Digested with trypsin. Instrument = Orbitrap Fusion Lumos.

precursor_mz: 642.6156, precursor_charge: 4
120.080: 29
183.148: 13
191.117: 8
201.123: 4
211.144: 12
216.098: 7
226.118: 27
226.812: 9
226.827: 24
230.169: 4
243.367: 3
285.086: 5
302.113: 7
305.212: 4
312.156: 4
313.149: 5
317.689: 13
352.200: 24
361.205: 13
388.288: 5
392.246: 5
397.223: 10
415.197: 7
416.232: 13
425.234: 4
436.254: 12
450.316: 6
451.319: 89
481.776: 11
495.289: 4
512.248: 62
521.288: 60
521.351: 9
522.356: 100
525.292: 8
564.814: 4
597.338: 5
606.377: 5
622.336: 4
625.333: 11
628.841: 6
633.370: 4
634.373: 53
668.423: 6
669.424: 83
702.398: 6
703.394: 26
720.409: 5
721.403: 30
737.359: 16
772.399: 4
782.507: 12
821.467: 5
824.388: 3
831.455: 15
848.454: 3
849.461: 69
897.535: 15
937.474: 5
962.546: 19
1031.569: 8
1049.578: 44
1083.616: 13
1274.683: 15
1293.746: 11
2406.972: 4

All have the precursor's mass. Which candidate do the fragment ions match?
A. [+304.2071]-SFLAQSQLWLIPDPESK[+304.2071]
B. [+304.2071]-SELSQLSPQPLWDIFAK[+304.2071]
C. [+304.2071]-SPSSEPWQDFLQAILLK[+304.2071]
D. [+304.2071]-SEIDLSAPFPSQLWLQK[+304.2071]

B - [+304.2071]-SELSQLSPQPLWDIFAK[+304.2071].

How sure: very high
Labelled peaks:
imm(F): 120.08
internal-PL-CO: 183.15
internal-LS: 201.12
internal-PL: 211.14
internal-SQ: 216.10
internal-PQ: 226.12
internal-WD: 302.11
intact tag: 305.21
internal-SPQ: 313.15
b1: 392.25
internal-PLW: 397.22
internal-LWD: 415.20
internal-PQPL: 436.25
y1: 451.32
internal-PLWD: 512.25
b2: 521.29
y2: 522.36
a3: 606.38
internal-PQPLW: 622.34
internal-PLWDI: 625.33
b3: 634.37
y3: 669.42
y9-H2O^2+: 702.40
b4-H2O: 703.39
b4: 721.40
internal-PQPLWD: 737.36
internal-PLWDIF: 772.40
y4: 782.51
a5: 821.47
b5-H2O: 831.46
b5: 849.46
y5: 897.54
b6: 962.55
b7-H2O: 1031.57
b7: 1049.58
y6: 1083.62
b9: 1274.68
y8: 1293.75